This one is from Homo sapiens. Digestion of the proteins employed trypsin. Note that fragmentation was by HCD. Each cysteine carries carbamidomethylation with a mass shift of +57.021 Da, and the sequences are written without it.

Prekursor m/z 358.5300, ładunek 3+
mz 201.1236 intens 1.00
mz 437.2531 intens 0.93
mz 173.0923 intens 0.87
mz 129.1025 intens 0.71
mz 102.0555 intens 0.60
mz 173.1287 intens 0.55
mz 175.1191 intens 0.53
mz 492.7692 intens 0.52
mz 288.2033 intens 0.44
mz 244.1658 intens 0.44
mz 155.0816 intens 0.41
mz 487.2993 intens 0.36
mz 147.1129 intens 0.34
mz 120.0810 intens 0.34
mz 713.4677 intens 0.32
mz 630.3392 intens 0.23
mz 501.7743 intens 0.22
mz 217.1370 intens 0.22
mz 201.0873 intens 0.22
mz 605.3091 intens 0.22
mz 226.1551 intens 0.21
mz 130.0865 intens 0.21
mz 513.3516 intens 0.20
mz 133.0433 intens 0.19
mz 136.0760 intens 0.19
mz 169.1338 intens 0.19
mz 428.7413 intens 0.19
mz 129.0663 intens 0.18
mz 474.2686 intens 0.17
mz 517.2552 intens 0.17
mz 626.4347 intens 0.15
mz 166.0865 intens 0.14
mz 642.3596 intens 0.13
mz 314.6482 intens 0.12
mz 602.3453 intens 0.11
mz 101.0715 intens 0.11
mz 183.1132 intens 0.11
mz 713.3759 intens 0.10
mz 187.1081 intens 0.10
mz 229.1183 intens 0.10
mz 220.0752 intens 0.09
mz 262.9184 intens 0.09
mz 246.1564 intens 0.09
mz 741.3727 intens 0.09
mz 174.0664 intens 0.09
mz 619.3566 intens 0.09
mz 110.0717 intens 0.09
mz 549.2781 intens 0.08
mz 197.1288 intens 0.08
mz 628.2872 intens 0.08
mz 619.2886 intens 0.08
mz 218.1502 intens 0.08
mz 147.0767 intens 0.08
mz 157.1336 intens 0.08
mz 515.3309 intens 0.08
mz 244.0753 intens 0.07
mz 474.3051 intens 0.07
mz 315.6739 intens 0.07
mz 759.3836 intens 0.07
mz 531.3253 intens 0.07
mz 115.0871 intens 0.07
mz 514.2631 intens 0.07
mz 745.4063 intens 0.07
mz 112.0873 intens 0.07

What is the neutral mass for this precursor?
M = (m/z − 1.00728) × 3 = 1072.568 Da.

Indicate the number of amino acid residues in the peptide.
9 amino acid residues.

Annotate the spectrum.
147.1129 [y1], 244.1658 [y2], 513.3516 [y4], 626.4347 [y5], 713.4677 [y6], 437.2531 [y7 2+], 501.7743 [y8 2+], 201.0873 [b2], 129.1025 [y1-H2O], 130.0865 [y1-NH3], 226.1551 [y2-H2O], 428.7413 [y7-NH3 2+], 492.7692 [y8-H2O 2+], 173.0923 [a2], 517.2552 [CSIR internal], 102.0555 [immonium E], 112.0873 [immonium R-NH3], 133.0433 [immonium C(cam)]

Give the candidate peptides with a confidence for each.
AECSIRLPK
Estimated probability: 0.99

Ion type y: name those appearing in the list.
y1, y2, y4, y5, y6, y7 and y8.

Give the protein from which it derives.
Metastasis-associated protein MTA2 (MTA2, O94776), residues 493 to 501.

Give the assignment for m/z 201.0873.
m/z 201.0873 is b2: the first 2 residues (AE), charge 1+.